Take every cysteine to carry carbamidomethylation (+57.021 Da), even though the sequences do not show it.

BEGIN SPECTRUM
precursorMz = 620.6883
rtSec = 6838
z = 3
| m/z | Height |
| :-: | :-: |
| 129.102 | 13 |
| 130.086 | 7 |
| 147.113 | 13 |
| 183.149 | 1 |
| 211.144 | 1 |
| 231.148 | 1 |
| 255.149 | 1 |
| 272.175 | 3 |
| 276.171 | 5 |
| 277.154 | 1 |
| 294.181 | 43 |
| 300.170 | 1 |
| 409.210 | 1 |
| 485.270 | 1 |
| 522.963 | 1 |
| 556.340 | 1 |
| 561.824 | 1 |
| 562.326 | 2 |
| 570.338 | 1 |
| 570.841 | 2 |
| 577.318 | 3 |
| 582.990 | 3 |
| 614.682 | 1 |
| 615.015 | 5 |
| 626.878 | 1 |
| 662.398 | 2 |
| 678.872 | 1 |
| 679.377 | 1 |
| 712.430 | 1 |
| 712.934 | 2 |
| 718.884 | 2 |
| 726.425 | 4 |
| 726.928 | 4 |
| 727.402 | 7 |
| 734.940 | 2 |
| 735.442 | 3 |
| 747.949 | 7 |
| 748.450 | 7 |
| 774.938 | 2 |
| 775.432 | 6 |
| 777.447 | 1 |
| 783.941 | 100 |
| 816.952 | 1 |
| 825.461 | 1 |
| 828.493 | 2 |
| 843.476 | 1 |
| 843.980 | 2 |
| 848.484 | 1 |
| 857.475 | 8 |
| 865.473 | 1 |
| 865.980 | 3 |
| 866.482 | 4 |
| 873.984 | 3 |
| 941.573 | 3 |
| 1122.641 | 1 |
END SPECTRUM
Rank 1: LPFQRLVREIAQDFK 99%
Chemical formula: C86H138N24O22
Calculated monoisotopic mass: 1859.0418 Da
Error: +0.7 ppm
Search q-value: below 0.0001
Residues whose order the peaks leave open: F3-E9
Fragment matches:
- y1, 147.113
- y2, 294.181
- y3, 409.210
- y13^2, 825.461
- y14^2, 873.984
- y14^3, 582.990
- b2, 211.144
- b9^2, 570.338
- b10^2, 626.878
- b11^2, 662.398
- b12^2, 726.425
- b13^2, 783.941
- b14^2, 857.475
- y1-18, 129.102
- y1-17, 130.086
- y2-18, 276.171
- y2-17, 277.154
- y11-17^2, 679.377
- y13-17^2, 816.952
- y14-17^2, 865.473
- b9-17, 1122.641
- b9-17^2, 561.824
- b13-18^2, 774.938
- b13-17^2, 775.432
- a2, 183.149
- prec-18^3, 614.682
- prec-17^3, 615.015
- b9-17^2 M+1, 562.326
- b9^2 M+1, 570.841
- b12^2 M+1, 726.928

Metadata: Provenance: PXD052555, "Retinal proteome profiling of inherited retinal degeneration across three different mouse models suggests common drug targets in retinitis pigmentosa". The specimen is from Mus musculus. Experimental condition: material: retina; genotype: wild type; health: healthy; time: postnatal day 38; setting: dark rearing to postnatal day 28, then cyclic light rearing for 9 days; sex: female. Digest: trypsin. Spectra were acquired by HCD fragmentation; the instrument was Q Exactive.